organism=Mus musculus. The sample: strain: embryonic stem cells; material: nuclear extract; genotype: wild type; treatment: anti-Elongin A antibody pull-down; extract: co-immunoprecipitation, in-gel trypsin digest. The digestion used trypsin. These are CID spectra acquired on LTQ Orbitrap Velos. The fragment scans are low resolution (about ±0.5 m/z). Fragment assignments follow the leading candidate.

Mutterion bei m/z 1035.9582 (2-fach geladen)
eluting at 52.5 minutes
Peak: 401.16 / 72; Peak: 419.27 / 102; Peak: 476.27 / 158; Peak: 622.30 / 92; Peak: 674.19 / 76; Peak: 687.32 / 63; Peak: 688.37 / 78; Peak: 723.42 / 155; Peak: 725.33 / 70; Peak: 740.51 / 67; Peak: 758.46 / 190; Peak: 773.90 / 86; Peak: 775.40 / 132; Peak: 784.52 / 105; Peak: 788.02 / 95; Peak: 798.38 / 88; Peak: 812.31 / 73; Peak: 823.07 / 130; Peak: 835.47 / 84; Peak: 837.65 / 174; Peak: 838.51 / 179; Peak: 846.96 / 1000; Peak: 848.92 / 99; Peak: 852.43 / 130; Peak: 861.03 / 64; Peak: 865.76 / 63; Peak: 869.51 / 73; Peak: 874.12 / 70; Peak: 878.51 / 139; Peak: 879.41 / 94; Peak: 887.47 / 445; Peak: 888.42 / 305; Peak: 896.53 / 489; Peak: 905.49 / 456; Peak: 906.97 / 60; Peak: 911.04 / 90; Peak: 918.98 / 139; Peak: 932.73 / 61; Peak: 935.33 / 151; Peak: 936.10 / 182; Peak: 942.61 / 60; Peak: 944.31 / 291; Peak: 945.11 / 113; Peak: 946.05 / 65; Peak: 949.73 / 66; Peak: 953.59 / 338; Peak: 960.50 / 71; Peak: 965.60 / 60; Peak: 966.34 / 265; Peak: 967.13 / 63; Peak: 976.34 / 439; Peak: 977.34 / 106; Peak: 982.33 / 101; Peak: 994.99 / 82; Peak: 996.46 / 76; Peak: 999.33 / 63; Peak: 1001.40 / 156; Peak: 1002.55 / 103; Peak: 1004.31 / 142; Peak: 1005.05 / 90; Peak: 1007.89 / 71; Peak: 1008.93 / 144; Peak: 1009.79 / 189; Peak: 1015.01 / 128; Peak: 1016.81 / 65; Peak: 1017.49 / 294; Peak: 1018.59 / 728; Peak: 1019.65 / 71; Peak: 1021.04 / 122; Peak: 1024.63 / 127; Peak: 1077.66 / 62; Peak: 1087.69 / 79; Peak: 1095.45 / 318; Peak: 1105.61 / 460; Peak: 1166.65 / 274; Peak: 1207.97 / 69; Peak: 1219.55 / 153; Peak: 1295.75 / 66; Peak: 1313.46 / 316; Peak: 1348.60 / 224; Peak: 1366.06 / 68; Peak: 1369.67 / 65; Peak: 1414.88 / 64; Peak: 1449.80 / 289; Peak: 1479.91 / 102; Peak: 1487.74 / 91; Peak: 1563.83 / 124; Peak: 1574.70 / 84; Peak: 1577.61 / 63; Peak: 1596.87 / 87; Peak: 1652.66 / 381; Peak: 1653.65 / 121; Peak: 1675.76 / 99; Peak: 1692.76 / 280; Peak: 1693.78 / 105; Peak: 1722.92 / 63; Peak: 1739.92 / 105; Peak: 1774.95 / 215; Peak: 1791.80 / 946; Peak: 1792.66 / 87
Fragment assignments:
y5: 622.30
y6: 723.42
y7: 852.43
y8: 966.34
y9: 1095.45
y10: 1166.65
y11: 1313.46
y15: 1652.66
y16: 1739.92
b4: 419.27
b5: 476.27
b8: 758.46
b9: 905.49
b10: 976.34
b11: 1105.61
b12: 1219.55
b13: 1348.60
b14: 1449.80
b15: 1563.83
b16: 1692.76
b17: 1791.80
y11-H2O: 1295.75
y14-H2O: 1577.61
b4-H2O: 401.16
b8-H2O: 740.51
b9-H2O: 887.47
b11-H2O: 1087.69
b16-NH3: 1675.76
b9-H2O 13C: 888.42
b10 13C: 977.34
y15 13C: 1653.65
b16 13C: 1693.78
b17 13C: 1792.66
Match: AM[+15.9949]LSGPGQFAENETNEVNF
Chance of being right: 98%
Also possible: nothing close
Modified residues: oxidation on M2 | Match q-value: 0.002 | Protein match: Elongin-C (Eloc, P83940) | Protein's organism: Mus musculus | Precursor neutral mass: 2069.902 Da | Order not fixed by the main ion series: A1-L3, P6-Q8, N18-F19